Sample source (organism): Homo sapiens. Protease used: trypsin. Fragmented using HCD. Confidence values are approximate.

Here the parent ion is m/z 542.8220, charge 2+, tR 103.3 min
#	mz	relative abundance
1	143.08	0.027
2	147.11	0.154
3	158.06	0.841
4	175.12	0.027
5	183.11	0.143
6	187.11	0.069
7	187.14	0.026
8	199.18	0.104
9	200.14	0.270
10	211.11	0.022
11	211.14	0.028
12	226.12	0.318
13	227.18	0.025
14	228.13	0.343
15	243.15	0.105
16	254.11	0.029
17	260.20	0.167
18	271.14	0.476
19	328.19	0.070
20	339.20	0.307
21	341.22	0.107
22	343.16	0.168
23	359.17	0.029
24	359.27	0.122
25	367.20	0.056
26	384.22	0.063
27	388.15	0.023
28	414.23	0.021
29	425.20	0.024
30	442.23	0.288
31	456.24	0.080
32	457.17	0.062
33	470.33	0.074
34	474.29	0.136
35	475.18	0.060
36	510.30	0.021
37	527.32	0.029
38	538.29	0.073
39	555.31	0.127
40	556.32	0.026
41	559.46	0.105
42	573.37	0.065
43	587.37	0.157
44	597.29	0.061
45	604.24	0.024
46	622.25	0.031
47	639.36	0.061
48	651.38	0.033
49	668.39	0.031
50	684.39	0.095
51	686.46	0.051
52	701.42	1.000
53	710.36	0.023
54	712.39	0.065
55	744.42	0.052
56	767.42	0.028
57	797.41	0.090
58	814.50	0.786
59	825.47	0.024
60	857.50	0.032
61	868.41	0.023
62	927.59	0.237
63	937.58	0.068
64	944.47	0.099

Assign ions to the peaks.
y1: 147.11
y2: 260.20
y3: 359.27
y4: 474.29
y5: 587.37
y6: 701.42
y7: 814.50
y8: 927.59
b1: 158.06
b2: 271.14
b3: 384.22
y6-NH3: 684.39
b2-NH3: 254.11
b3-NH3: 367.20
a2: 243.15
int. LL-CO: 199.18
int. LN-CO: 200.14
int. LL: 227.18
int. LN: 228.13
int. LDV: 328.19
int. LLN: 341.22
int. NLD: 343.16
int. NLDV: 442.23
int. LNLD: 456.24

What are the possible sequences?
(+43.01)-NLLNLDVIK, near certain